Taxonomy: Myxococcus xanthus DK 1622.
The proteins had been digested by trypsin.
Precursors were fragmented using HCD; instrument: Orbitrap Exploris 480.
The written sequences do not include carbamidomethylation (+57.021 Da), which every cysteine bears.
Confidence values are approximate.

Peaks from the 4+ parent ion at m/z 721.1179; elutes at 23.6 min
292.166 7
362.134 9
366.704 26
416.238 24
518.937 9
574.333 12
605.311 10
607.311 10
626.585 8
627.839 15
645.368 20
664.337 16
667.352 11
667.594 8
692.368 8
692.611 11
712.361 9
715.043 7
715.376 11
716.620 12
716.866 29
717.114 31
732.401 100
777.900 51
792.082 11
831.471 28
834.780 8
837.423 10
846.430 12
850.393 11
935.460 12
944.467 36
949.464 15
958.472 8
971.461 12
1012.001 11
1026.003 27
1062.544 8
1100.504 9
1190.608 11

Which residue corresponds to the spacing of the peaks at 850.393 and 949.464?
The residue mass of valine (V) is 99.068, which matches the gap of 99.071.

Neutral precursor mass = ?
By the relation M = (m/z − 1.00728) × 4, M is 2880.442 Da.

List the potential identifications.
1) DTYKVDQVIQHPTFGTGYVSAVRGDK | 99%

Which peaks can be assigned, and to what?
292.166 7 internal YK
362.134 9 b3-H2O
366.704 26 y7^2
416.238 24 y8^2
518.937 9 y15^3
574.333 12 y5
605.311 10 y12^2
607.311 10 b5
626.585 8 ?
627.839 15 ?
645.368 20 y6
664.337 16 b11^2
667.352 11 ?
667.594 8 ?
692.368 8 ?
692.611 11 ?
712.361 9 ?
715.043 7 ?
715.376 11 y7-NH3
716.620 12 prec-H2O^4
716.866 29 prec-NH3^4
717.114 31 prec-NH3^4 isotope
732.401 100 y7
777.900 51 y15^2
792.082 11 y22^3
831.471 28 y8
834.780 8 y23^3
837.423 10 y16-H2O^2
846.430 12 y16^2
850.393 11 b7
935.460 12 b17-H2O^2
944.467 36 b17^2
949.464 15 b8
958.472 8 ?
971.461 12 ?
1012.001 11 ?
1026.003 27 b18^2
1062.544 8 b9
1100.504 9 ?
1190.608 11 b10

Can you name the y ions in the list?
y5, y6, y7, y8, y12, y15, y16, y22 and y23.

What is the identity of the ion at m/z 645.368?
The signal at m/z 645.368 is annotated y6: the last 6 residues (AVRGDK), charge 1+.

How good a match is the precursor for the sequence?
Computed m/z 721.1174, giving +0.6 ppm error.